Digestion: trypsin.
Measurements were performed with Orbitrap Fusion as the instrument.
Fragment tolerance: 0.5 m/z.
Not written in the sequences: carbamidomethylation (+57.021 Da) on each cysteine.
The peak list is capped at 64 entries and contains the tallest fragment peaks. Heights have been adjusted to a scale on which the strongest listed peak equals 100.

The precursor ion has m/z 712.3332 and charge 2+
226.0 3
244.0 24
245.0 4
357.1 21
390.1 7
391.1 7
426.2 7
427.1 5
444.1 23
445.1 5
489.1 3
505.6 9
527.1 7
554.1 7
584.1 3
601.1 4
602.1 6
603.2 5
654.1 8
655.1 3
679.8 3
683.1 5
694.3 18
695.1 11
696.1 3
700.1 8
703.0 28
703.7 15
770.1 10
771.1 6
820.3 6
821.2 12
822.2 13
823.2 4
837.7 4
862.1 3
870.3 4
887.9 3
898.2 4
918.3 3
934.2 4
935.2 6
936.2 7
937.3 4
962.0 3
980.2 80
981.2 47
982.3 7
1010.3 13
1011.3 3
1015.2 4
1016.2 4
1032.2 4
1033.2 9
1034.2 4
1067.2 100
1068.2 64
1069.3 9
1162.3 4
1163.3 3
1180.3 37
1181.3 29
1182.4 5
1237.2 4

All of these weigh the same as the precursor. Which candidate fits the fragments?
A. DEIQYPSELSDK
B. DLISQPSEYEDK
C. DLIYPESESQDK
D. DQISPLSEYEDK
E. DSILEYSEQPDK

Result: D, DQISPLSEYEDK. Matching b and y ions: 4 for A, 9 for B, 7 for C, 14 for D and 4 for E.

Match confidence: confident
Identified fragments:
1067.2 y9
980.2 y8
1068.2 y9 13C
981.2 y8 13C
1180.3 y10
1181.3 y10 13C
703.0 precursor-H2O^2+
244.0 b2
444.1 b4
357.1 b3
770.1 y6
1033.2 b9
654.1 b6
554.1 y4
683.1 y5
445.1 b4 13C
1016.2 b9-NH3
870.3 b8
1015.2 b9-H2O
1034.2 b9 13C
655.1 b6 13C
226.0 b2-H2O